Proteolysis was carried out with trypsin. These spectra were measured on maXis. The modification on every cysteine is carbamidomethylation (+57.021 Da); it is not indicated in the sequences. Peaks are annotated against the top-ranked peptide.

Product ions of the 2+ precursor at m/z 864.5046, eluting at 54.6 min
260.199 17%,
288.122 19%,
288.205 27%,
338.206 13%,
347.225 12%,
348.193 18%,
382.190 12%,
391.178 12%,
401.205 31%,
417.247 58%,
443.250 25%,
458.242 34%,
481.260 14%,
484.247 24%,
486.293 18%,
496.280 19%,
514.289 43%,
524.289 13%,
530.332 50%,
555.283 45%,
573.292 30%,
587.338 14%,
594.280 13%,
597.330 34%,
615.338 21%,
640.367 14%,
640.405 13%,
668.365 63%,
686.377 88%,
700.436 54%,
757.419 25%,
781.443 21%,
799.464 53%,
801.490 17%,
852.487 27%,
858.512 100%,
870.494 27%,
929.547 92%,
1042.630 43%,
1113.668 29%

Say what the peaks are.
[(288.205, "y2 +LR"), (417.247, "y3 +E"), (530.332, "y4 +I"), (700.436, "y6 +GL"), (801.490, "y7 +T"), (858.512, "y8 +G"), (929.547, "y9 +A"), (1042.630, "y10 +I"), (1113.668, "y11 +A"), (443.250, "b4"), (514.289, "b5 +A"), (615.338, "b6 +T"), (686.377, "b7 +A"), (799.464, "b8 +I"), (870.494, "b9 +A"), (496.280, "b5-H2O"), (597.330, "b6-H2O"), (668.365, "b7-H2O"), (781.443, "b8-H2O"), (852.487, "b9-H2O"), (486.293, "a5"), (288.122, "int. SEA"), (401.205, "int. ISEA")]

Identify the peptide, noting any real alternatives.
{"LISEATAIAGTGLIELR": "99%"}